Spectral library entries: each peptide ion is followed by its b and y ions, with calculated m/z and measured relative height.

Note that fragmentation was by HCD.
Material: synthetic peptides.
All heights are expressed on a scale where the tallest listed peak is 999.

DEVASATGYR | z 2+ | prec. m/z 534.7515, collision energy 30
175.119	20	y1
245.077	999	b2
338.182	10	y2
344.145	270	b3
395.204	70	y3
412.717	10	y8^2
415.182	50	b4
496.251	120	y4
567.289	140	y5
654.321	490	y6
725.358	729	y7
824.426	220	y8

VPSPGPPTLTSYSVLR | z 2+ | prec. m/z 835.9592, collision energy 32
175.119	60	y1
197.128	120	b2
284.160	90	b3
438.235	30	b5
474.303	10	y4
568.819	50	y10^2
617.346	939	y11^2
637.367	30	y5
645.856	80	y12^2
694.383	999	y13^2
724.399	60	y6
737.899	220	y14^2
786.425	170	y15^2
825.446	100	y7
938.531	50	y8
1039.578	40	y9
1136.631	210	y10
1233.684	150	y11
1290.705	130	y12
1387.758	150	y13
1474.790	120	y14

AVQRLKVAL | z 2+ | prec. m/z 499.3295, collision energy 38
132.102	250	y1
171.113	270	b2
203.139	290	y2
228.140	20	b4^2
299.171	30	b3
348.729	50	b6^2
398.264	340	b7^2
430.302	20	y4
433.782	130	b8^2
455.272	220	b4
463.811	30	y8^2
543.386	20	y5
568.357	130	b5
696.452	999	b6
699.488	50	y6
795.520	210	b7
827.546	230	y7
866.557	50	b8
926.615	30	y8

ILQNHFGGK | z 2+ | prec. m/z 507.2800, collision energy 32
147.113	90	y1
204.134	90	y2
227.175	350	b2
261.156	250	y3
273.145	10	y5^2
330.167	20	y6^2
355.234	60	b3
394.196	200	y7^2
408.224	380	y4
450.738	999	y8^2
469.277	20	b4
545.283	340	y5
606.336	60	b5
659.326	609	y6
787.385	929	y7
810.426	30	b7
867.447	30	b8
900.469	509	y8

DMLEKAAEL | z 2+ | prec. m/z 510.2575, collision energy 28
132.102	390	y1
247.075	729	b2
261.145	40	y2
360.159	130	b3
387.224	100	y7^2
403.219	20	y4
452.744	20	y8^2
489.201	70	b4
531.314	300	y5
617.296	30	b5
660.356	679	y6
688.333	100	b6
759.371	190	b7
773.440	999	y7
888.413	230	b8

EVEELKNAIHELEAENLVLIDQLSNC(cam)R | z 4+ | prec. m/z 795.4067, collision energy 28
175.119	60	y1
229.118	70	b2
335.150	180	y2
358.161	20	b3
389.187	30	y6^2
446.701	30	y7^2
449.193	310	y3
487.203	50	b4
503.243	80	y8^2
536.225	999	y4
559.785	90	y9^2
578.956	20	b15^3
600.288	40	b5
609.319	20	y10^2
616.971	110	b16^3
646.828	30	b11^2
649.309	420	y5
654.665	160	b17^3
687.688	150	b18^3
703.370	20	b12^2
725.383	50	b19^3
728.383	10	b6
763.078	20	b20^3
767.891	60	b13^2
777.367	280	y6
803.410	70	b14^2
867.931	220	b15^2
881.801	40	b23^3
892.394	669	y7
913.463	10	b8
924.952	849	b16^2
981.494	679	b17^2
1005.478	340	y8
1008.507	20	y17^2
1026.547	20	b9
1031.029	420	b18^2
1087.571	230	b19^2
1118.562	270	y9
1144.113	20	b20^2
1201.626	30	b21^2
1217.631	30	y10
1265.655	30	b22^2
1405.732	10	b12

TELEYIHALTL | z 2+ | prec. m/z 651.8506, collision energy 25
132.102	150	y1
231.098	999	b2
233.150	460	y2
344.182	210	b3
473.224	150	b4
535.779	90	b9^2
536.805	140	y9^2
554.330	220	y5
667.414	120	y6
830.477	280	y7
957.468	130	b8
959.520	280	y8
1070.552	490	b9
1072.604	739	y9
1171.599	100	b10

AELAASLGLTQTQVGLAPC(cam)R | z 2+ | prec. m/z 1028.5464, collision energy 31
175.119	120	y1
201.087	210	b2
314.171	340	b3
385.208	200	b4
432.202	999	y3
456.245	100	b5
503.239	490	y4
543.277	110	b6
616.324	90	y5
656.361	20	b7
673.345	450	y6
713.383	110	b8
772.413	190	y7
826.467	50	b9
900.472	160	y8
927.515	20	b10
1001.520	260	y9
1129.578	200	y10
1230.626	460	y11
1343.710	150	y12
1400.731	589	y13
1513.816	130	y14
1600.848	120	y15

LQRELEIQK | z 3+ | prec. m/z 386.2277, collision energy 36
147.113	627	y1
242.150	256	b2
259.153	139	y4^2
264.150	23	b4^2
275.171	186	y2
388.255	163	y3
398.251	256	b3
517.298	116	y4
522.296	46	y8^2
527.294	604	b4
769.420	999	b6